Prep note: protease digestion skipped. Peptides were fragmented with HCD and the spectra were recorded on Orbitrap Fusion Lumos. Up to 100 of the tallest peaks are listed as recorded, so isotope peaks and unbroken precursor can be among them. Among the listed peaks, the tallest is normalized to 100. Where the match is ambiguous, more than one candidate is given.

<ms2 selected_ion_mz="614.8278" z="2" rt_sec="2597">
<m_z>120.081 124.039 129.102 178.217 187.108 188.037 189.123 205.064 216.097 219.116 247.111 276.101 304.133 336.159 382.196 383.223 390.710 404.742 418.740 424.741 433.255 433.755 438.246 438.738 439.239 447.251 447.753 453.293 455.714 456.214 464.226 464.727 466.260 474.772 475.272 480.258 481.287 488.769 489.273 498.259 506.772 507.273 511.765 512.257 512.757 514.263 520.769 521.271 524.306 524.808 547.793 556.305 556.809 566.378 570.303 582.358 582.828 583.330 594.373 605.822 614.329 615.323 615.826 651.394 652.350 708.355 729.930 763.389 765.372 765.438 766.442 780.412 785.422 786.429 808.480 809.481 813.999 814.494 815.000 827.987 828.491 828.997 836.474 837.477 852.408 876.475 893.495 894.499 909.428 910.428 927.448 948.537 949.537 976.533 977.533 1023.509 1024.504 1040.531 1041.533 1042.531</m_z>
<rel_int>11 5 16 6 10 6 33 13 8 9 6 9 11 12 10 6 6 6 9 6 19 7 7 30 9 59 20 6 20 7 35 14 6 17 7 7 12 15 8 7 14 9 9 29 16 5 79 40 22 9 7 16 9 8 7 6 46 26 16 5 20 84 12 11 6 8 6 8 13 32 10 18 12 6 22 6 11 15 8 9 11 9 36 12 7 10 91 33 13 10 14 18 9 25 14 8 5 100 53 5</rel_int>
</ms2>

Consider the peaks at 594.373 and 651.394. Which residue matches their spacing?
Observed difference: 57.021. Matching residue: glycine (G). Residue mass: 57.021.

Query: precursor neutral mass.
Result 1227.641 Da; calc: (m/z − 1.00728) × 2.

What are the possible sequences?
LPRNIGNAGM(+15.99)VA, probability 99%

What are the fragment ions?
mz,ion
189.12,y2
336.16,y3
481.29,b4
594.37,b5
651.39,b6
765.44,b7
383.22,b7++
836.47,b8
418.74,b8++
893.50,b9
447.25,b9++
1040.53,b10
520.77,b10++
570.30,b11++
514.26,y6-CH4SO
876.48,b9-NH3
438.25,b9-H2O++
438.74,b9-NH3++
976.53,b10-CH4SO
1023.51,b10-NH3
511.77,b10-H2O++
512.26,b10-NH3++
453.29,a4
566.38,a5
808.48,a8
582.83,p-CH4SO++
605.82,p-H2O++
205.06,int GM(+15.99)
219.12,int M(+15.99)V-CO
247.11,int M(+15.99)V
276.10,int AGM(+15.99)
304.13,int GM(+15.99)V
652.35,int PRNIGN
439.24,b9-NH3++ iso1
447.75,b9++ iso1
512.76,b10-NH3++ iso1
521.27,b10++ iso1
583.33,p-CH4SO++ iso1
766.44,b7 iso1
809.48,a8 iso1
837.48,b8 iso1
894.50,b9 iso1
977.53,b10-CH4SO iso1
1024.50,b10-NH3 iso1
1041.53,b10 iso1
1042.53,b10 iso2

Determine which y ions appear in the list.
y2 and y3.

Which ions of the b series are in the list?
b4, b5, b6, b7, b8, b9, b10 and b11.

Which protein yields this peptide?
Inositol 1,4,5-triphosphate receptor associated 2 (IRAG2, Q12912), residues 379 to 390.

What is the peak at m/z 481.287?
m/z 481.287 is b4: the first 4 residues (LPRN), charge 1+.